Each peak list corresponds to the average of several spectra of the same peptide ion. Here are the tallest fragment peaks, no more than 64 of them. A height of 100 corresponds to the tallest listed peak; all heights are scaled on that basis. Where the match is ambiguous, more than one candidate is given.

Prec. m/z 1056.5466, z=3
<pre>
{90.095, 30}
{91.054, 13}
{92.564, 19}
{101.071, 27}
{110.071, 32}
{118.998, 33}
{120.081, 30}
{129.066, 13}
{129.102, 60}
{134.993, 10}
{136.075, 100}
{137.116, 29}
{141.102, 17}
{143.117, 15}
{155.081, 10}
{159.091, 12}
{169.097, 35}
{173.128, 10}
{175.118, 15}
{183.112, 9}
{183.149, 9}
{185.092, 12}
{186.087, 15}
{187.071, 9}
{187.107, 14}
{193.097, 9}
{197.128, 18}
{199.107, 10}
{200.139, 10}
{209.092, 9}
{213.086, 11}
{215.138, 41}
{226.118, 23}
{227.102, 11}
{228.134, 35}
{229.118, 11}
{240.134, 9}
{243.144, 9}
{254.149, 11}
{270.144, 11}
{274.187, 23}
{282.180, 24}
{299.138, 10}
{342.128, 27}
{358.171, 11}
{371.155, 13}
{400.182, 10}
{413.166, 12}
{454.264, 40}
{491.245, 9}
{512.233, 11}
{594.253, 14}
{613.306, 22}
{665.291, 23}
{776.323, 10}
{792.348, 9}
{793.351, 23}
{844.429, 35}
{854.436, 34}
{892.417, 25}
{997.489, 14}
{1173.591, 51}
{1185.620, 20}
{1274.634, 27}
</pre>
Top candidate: NKDKPEDAVLDVQGIATVTPAIVQACTQDK
Probability correct: 0.90
Not ruled out: n/a
Molecular formula: C135H227N37O48S; Explained intensity: 34%; Backbone bonds with an ion: 11 of 29; Species: Escherichia coli
Identified fragments: imm(Q) = 101.071; y1-H2O = 129.102; b2-NH3 = 226.118; b2 = 243.144; TPA internal = 270.144; PAI internal = 282.180; PED internal = 342.128; b3 = 358.171; DVQG internal = 400.182; PEDA internal = 413.166; y4 = 491.245; PEDAV internal = 512.233; y5 = 594.253; b11 2+ = 613.306; y6 = 665.291; y7-NH3 = 776.323; y7 = 793.351; y8 = 892.417; b9 = 997.489; y11 = 1173.591; y12 = 1274.634

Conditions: The sample under study is from Escherichia coli. Fragmentation mode: HCD.